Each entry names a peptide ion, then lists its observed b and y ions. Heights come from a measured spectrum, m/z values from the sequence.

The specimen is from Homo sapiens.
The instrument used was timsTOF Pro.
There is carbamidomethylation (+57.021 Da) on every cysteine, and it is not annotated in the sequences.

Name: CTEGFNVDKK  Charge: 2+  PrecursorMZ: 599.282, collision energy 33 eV
<peaks>
391.128	0.393 = b3
489.303	0.420 = y4
603.346	1.000 = y5
750.414	0.333 = y6
807.436	0.740 = y7
923.356	0.553 = b8
936.479	0.733 = y8
1037.526	0.827 = y9
</peaks>

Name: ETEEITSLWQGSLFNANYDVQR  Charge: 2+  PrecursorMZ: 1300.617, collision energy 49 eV
<peaks>
402.246	0.893 = y3
489.183	0.738 = b4
602.267	1.000 = b5
680.336	0.881 = y5
790.346	0.726 = b7
865.416	0.738 = y7
903.431	0.726 = b8
979.459	0.476 = y8
1239.612	0.643 = y10
</peaks>

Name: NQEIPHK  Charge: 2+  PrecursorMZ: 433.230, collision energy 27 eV
<peaks>
284.172	0.747 = y2
372.151	0.639 = b3
381.224	0.741 = y3
494.309	1.000 = y4
623.351	0.440 = y5
751.410	0.458 = y6
</peaks>

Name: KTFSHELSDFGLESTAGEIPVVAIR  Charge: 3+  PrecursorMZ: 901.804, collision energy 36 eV
<peaks>
359.240	0.274 = y3
458.309	0.302 = y4
523.251	0.080 = b9++
557.377	0.496 = y5
563.335	0.377 = y11++
596.785	0.344 = b10++
601.309	0.172 = b5
606.851	0.396 = y12++
625.296	0.363 = b11++
654.430	0.659 = y6
671.372	0.451 = y13++
681.838	0.277 = b12++
730.352	0.080 = b6
746.359	0.377 = b13++
767.514	0.310 = y7
789.875	0.211 = b14++
829.959	0.216 = y16++
840.399	0.249 = b15++
843.436	0.352 = b7
875.918	0.357 = b16++
896.556	0.161 = y8
904.429	0.518 = b17++
930.468	0.180 = b8
953.578	1.000 = y9
968.950	0.230 = b18++
1024.615	0.294 = y10
1025.492	0.291 = b19++
1045.495	0.280 = b9
1074.018	0.252 = b20++
1123.552	0.244 = b21++
1125.663	0.136 = y11
1173.087	0.230 = b22++
1192.563	0.066 = b10
1212.695	0.432 = y12
1249.585	0.139 = b11
1341.737	0.202 = y13
1362.669	0.064 = b12
</peaks>

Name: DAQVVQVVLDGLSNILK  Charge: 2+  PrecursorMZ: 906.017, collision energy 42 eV
<peaks>
315.130	0.678 = b3
414.198	0.573 = b4
513.267	0.448 = b5
574.356	0.602 = y5
641.325	0.434 = b6
687.440	0.182 = y6
740.394	0.510 = b7
744.461	0.545 = y7
839.462	0.259 = b8
859.488	0.874 = y8
952.546	0.594 = b9
972.572	0.322 = y9
1071.641	0.448 = y10
1170.709	0.608 = y11
1298.768	0.063 = y12
1397.836	0.602 = y13
1438.754	1.000 = b14
</peaks>

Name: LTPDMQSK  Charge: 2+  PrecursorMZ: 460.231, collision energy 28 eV
<peaks>
234.145	0.828 = y2
362.203	0.715 = y3
493.244	1.000 = y4
608.271	0.896 = y5
705.324	0.819 = y6
806.371	0.526 = y7
</peaks>

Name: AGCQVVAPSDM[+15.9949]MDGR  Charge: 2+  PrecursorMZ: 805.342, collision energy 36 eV
<peaks>
289.096	0.866 = b3
417.155	1.000 = b4
516.224	0.991 = b5
615.292	0.447 = b6
625.243	0.688 = y5
686.329	0.509 = b7
783.382	0.919 = b8
924.355	0.554 = y8
995.392	0.768 = y9
1094.460	0.554 = y10
</peaks>